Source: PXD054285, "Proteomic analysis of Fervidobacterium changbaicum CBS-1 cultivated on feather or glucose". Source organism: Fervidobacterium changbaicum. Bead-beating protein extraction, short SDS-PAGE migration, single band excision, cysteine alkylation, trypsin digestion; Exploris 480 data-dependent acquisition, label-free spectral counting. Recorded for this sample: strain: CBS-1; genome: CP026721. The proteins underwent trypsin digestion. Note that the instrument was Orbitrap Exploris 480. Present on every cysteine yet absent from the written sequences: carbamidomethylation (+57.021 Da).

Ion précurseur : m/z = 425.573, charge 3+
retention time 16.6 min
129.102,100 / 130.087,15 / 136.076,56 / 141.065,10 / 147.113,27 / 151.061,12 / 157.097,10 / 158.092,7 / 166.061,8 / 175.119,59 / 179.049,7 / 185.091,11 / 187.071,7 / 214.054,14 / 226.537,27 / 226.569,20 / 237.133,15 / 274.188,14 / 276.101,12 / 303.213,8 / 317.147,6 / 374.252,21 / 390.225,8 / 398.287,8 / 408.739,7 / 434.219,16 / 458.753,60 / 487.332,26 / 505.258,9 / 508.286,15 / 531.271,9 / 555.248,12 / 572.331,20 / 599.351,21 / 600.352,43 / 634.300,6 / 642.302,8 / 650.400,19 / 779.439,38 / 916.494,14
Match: MKVHEYLAKR - 99%
Modified residues: none | Elemental formula: C57H95N17O14S | Theoretical neutral mass: 1273.6965 Da | Share of listed intensity explained: 46% | Cleavages seen: 9 of 9 | Protein match: Succinate--CoA ligase (CBS1_09670, A0ABX5QU26) | Protein positions: 1-10 | Species: Fervidobacterium changbaicum | Precursor neutral mass: 1273.697 Da
Identified fragments:
y7^2	458.753
y1	175.119
Y immonium	136.076
y6	779.439
y4	487.332
y3	374.252
y9^2	572.331
y5	650.400
y8^2	508.286
internal VH	237.133
y7	916.494
y6^2	390.225
y2	303.213
y1-NH3	158.092